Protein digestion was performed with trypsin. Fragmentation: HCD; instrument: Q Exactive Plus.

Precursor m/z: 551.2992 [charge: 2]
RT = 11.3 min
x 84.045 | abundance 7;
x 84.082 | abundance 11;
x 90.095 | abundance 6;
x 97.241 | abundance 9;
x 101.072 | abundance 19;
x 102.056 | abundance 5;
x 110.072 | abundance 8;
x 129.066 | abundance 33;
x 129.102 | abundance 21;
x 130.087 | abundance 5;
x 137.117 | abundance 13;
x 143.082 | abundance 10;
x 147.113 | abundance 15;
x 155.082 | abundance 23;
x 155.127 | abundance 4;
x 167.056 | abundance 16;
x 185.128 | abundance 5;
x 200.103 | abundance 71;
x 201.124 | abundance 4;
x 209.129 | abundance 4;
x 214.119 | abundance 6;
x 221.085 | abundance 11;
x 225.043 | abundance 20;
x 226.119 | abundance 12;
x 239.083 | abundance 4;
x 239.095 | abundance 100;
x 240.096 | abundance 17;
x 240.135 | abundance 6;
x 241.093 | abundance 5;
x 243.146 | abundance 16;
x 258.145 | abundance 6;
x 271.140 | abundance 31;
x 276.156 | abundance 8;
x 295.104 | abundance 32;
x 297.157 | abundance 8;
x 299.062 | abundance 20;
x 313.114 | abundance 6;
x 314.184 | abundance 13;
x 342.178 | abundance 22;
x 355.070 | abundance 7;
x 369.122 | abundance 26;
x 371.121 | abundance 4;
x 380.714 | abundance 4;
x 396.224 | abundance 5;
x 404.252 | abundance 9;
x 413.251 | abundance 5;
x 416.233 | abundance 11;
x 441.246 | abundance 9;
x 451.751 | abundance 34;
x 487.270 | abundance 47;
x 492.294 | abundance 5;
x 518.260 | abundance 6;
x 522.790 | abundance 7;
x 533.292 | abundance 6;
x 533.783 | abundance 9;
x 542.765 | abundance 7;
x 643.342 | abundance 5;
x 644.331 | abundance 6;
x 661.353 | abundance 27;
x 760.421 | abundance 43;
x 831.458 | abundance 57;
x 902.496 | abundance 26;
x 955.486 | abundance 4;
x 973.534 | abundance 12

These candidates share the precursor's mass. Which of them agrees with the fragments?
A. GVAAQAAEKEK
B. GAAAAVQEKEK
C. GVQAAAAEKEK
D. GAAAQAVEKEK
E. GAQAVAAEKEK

B, which is GAAAAVQEKEK. Matched b and y fragment ions: 6 for A, 20 for B, 6 for C, 15 for D and 9 for E.

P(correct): 99%
Assignments: {"y1": 147.113, "y2": 276.156, "y3": 404.252, "y4": 533.292, "y5": 661.353, "y6": 760.421, "y6^2": 380.714, "y7": 831.458, "y7^2": 416.233, "y8": 902.496, "y8^2": 451.751, "y9": 973.534, "y9^2": 487.270, "y10^2": 522.790, "b2": 129.066, "b3": 200.103, "b4": 271.140, "b5": 342.178, "b6": 441.246, "b10": 955.486, "y1-18": 129.102, "y1-17": 130.087, "y2-18": 258.145, "y5-18": 643.342, "y5-17": 644.331, "a2": 101.072, "a4": 243.146, "a5": 314.184, "a6": 413.251, "int AA": 143.082, "int AAA": 214.119, "immonium E-18": 84.045, "immonium K-17": 84.082, "immonium E": 102.056}